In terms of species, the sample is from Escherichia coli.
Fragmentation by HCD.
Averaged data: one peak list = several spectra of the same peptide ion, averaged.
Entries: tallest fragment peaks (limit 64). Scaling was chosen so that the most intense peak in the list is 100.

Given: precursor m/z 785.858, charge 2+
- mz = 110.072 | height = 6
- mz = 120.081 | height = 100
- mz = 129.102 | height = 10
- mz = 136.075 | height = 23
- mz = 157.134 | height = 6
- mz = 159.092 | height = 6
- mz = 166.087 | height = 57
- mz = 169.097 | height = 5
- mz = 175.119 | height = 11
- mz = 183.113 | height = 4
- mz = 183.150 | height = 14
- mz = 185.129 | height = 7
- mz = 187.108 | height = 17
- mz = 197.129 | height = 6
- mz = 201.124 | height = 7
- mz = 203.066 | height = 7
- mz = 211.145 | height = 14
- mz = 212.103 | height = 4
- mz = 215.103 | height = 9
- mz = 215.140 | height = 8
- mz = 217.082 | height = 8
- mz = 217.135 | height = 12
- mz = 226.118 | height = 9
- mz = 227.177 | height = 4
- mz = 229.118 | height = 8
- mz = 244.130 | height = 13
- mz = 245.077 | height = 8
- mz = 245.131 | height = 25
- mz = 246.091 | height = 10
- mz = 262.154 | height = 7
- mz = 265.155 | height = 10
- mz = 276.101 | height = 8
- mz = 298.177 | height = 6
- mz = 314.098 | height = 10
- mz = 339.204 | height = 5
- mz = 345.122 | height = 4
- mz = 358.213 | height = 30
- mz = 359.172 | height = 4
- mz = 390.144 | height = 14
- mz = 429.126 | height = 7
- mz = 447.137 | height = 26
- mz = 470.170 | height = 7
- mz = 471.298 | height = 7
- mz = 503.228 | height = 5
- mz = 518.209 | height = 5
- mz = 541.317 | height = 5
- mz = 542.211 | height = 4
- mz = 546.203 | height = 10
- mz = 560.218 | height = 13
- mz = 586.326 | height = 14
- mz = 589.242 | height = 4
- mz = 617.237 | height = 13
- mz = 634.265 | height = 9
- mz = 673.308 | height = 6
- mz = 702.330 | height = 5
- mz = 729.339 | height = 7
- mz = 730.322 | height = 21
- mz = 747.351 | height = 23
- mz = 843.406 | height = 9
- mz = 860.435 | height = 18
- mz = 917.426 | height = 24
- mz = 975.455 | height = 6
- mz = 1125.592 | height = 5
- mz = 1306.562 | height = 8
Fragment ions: 166.087 y1 | 265.155 y2 | 276.101 b3 | 390.144 b4 | 634.265 b6 | 747.351 b7 | 860.435 b8 | 975.455 b9 | 1306.562 b12 | 470.170 b5-NH3 | 617.237 b6-NH3 | 729.339 b7-H2O | 730.322 b7-NH3 | 843.406 b8-NH3 | 358.213 int PFL | 359.172 int NPF | 447.137 int DSED | 471.298 int PFLL | 586.326 int PFLLD | 120.081 imm(F)
Candidate sequences:
* SGMNPFLLDSEDVF (99%)
PTMs: none | Calculated monoisotopic mass: 1569.7021 Da | Organism: Escherichia coli | Order not fixed by the main ion series: S1-M3, P5-F6, S10-D12